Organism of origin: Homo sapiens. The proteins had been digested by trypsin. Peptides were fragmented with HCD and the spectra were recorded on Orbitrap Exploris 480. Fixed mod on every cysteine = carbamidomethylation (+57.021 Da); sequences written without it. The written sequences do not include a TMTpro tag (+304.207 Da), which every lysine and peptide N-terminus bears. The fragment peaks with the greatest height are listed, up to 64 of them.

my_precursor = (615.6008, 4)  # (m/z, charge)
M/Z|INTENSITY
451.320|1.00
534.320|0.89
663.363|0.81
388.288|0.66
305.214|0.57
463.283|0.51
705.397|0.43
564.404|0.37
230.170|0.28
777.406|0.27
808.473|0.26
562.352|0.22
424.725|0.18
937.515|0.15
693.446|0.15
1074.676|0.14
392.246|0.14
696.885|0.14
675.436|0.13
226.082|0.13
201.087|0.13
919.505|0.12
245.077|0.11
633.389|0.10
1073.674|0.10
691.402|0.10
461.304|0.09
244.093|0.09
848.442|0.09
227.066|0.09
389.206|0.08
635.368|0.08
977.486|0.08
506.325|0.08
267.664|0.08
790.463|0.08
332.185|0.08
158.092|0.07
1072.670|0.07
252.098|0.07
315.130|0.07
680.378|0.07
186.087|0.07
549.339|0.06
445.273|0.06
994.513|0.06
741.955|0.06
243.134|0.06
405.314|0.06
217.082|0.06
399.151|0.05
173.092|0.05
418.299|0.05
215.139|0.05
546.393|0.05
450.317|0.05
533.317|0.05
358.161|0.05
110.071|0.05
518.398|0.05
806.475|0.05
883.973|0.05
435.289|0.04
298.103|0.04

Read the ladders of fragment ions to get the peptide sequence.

The precursor, m/z 615.6008 with charge state 4+, has neutral mass 2458.374 Da.

y-ion series, C-terminus onward, starting at 19.018 (water plus a proton):
y1 451.320: +432.302 = K(+304.21)
y2 564.404: +113.084 = L/I
y3 693.446: +129.042 = E
y4 808.473: +115.027 = D
y5 937.515: +129.042 = E
Final y -> MH+: 1521.87 = a gap that this step does not resolve

Stepping through the b ions from the N-terminus, beginning from a proton (1.007):
b1 392.246: +391.239 = S with the terminal +304.21
b2 463.283: +71.037 = A
b3 534.320: +71.037 = A
b4 663.363: +129.043 = E
b5 777.406: +114.043 = N
b6 848.442: +71.036 = A
b7 977.486: +129.044 = E

Given the precursor mass, the b ion at 977.486 and the y ion at 937.515 break bonds that are 545.39 apart: a gap, perhaps K(+304.21) + L/I

Reading, N- to C-terminus: SAAENAE(545.39 Da)EDELK (unresolved stretches are given as masses). Read L as L or I.

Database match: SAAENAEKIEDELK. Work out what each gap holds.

545.39 Da is K(+304.21)I, whose residues add up to 545.386.
The whole peptide comes to 2458.374 Da, against 2458.374 measured.

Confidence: near certain
Annotated peaks: 158.092 int NA-CO | 173.092 int AE-CO | 186.087 int NA | 201.087 int AE | 215.139 int IE-CO | 217.082 int ED-CO | 226.082 int EN-H2O | 227.066 int ED-H2O | 243.134 int IE | 244.093 int EN | 245.077 int ED | 305.214 intact tag | 315.130 int AEN | 358.161 int IED | 392.246 b1 | 435.289 a2 | 445.273 b2-H2O | 451.320 y1 | 463.283 b2 | 506.325 a3 | 534.320 b3 | 546.393 y2-H2O | 562.352 int EK | 564.404 y2 | 633.389 int AEK | 635.368 a4 | 663.363 b4 | 675.436 y3-H2O | 693.446 y3 | 696.885 b8-NH3^2 | 705.397 b8^2 | 741.955 y7^2 | 777.406 b5 | 790.463 y4-H2O | 806.475 y8^2 | 808.473 y4 | 848.442 b6 | 883.973 b11^2 | 919.505 y5-H2O | 937.515 y5 | 977.486 b7